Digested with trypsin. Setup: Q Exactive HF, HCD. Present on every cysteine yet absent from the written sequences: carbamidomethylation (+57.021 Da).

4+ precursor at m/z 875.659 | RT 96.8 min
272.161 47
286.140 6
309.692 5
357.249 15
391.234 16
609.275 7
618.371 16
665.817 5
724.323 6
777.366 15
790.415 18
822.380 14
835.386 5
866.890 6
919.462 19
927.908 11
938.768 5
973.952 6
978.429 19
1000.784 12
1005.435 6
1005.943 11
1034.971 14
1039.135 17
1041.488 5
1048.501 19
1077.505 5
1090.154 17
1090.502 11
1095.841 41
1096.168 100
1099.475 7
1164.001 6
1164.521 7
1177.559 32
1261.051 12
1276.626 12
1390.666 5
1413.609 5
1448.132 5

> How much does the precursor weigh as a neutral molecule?
With 1.00728 as the proton mass, (m/z − 1.00728) × 4 = 3498.607 Da.

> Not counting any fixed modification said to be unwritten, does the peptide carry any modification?
No, there is none to report.

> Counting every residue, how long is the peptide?
31 residues in total.

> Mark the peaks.
391.234 y3 | 618.371 y5 | 309.692 y5^2+ | 790.415 y7 | 919.462 y8 | 1048.501 y9 | 1177.559 y10 | 1276.626 y11 | 1390.666 y12 | 777.366 y13^2+ | 927.908 y16^2+ | 978.429 y17^2+ | 1034.971 y18^2+ | 1164.001 y20^2+ | 1261.051 y22^2+ | 1000.784 y26^3+ | 1039.135 y27^3+ | 1095.841 y29^3+ | 272.161 b3 | 973.952 b18^2+ | 1090.502 y19-H2O^2+ | 1448.132 y25-H2O^2+ | 286.140 GLD internal | 1096.168 y29^3+ iso1

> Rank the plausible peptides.
1. TIGLDSTYKGHEELTGEDYNVEEEGDRAPFK - firm